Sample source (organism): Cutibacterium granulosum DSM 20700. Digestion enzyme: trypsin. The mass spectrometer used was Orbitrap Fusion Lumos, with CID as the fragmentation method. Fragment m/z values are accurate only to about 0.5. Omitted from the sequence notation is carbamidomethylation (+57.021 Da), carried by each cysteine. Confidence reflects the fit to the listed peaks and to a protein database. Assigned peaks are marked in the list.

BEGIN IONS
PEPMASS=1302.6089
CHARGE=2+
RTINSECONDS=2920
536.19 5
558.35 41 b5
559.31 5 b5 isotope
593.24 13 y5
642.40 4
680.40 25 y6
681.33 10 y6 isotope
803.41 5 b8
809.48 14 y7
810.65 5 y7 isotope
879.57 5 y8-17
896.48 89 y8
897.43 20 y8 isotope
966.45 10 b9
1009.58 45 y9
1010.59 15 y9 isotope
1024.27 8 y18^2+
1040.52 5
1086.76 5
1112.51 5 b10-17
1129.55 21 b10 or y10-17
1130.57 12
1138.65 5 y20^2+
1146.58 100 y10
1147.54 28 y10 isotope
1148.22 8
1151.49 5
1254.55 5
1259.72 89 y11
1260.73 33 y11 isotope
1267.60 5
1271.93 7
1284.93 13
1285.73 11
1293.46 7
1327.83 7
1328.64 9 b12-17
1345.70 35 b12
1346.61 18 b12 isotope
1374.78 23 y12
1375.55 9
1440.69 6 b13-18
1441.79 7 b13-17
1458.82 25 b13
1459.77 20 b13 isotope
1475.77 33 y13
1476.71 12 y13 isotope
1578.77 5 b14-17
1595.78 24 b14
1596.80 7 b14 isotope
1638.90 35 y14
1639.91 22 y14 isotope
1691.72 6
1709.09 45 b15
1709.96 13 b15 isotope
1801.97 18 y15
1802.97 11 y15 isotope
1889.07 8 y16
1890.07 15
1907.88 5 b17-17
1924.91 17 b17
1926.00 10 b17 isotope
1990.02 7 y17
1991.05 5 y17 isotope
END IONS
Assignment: SKINDGTSYYTDIHLSESGMMVR (confidence 99%)
Modified residues: none; Molecular formula: C110H174N30O39S2; Calculated monoisotopic mass: 2603.1996 Da; Precursor error: +1.4 ppm; Share of listed intensity explained: 89%; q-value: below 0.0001; Observed mass: 2603.203 Da; Order not fixed by the main ion series: S1-I3, N4-D5, G19-R23